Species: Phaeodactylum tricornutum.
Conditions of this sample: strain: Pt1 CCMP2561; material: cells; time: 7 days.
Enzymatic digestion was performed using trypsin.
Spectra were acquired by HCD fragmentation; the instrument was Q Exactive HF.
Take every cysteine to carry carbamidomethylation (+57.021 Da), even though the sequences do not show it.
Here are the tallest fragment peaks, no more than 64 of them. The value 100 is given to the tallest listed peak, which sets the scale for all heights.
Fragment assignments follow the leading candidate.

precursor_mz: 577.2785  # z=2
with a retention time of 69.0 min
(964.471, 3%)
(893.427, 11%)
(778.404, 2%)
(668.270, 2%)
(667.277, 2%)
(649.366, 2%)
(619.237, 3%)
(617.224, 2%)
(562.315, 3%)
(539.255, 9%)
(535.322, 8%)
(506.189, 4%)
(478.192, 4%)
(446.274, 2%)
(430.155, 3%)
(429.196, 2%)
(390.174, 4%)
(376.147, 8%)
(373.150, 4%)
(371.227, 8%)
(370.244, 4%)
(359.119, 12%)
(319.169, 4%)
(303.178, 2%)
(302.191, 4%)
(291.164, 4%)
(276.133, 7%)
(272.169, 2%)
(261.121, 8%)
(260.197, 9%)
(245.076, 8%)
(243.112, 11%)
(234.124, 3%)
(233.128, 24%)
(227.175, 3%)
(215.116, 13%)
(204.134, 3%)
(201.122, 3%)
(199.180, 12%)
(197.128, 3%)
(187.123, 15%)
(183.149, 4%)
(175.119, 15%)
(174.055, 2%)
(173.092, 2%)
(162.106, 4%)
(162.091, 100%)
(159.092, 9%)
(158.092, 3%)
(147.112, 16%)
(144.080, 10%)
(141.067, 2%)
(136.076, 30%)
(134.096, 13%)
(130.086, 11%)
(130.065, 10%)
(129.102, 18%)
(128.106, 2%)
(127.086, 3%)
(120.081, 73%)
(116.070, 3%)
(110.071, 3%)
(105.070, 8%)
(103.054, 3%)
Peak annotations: 147.112 y1 +K; 260.197 y2 +L; 535.322 y4 +FQ; 649.366 y5 +N; 778.404 y6 +E; 893.427 y7 +D; 964.471 y8 +A; 261.121 b2 +[Acetyl]-FA; 376.147 b3 +D; 619.237 b5 +EN; 129.102 y1-18; 130.086 y1-17; 370.244 y3-18; 371.227 y3-17; 243.112 b2-18; 162.091 a1; 233.128 a2; 245.076 int. DE; 276.133 int. FQ; 359.119 int. DEN; 390.174 int. NFQ; 430.155 int. ADEN; 506.189 int. DENF; 120.081 F immonium
First choice: [Acetyl]-FADENFQLK (fairly confident, 90%)
Modifications: acetylation on the N-terminus
Theoretical neutral mass: 1152.5451 Da
Share of listed intensity explained: 61%
Backbone bonds with an ion: 7 of 8
Protein match: Peptidyl-prolyl cis-trans isomerase (PTTT1_LOCUS1991, A0A8J9SMB7)
Taxon: Phaeodactylum tricornutum
Observed mass: 1152.542 Da
Order not fixed by the main ion series: F6-Q7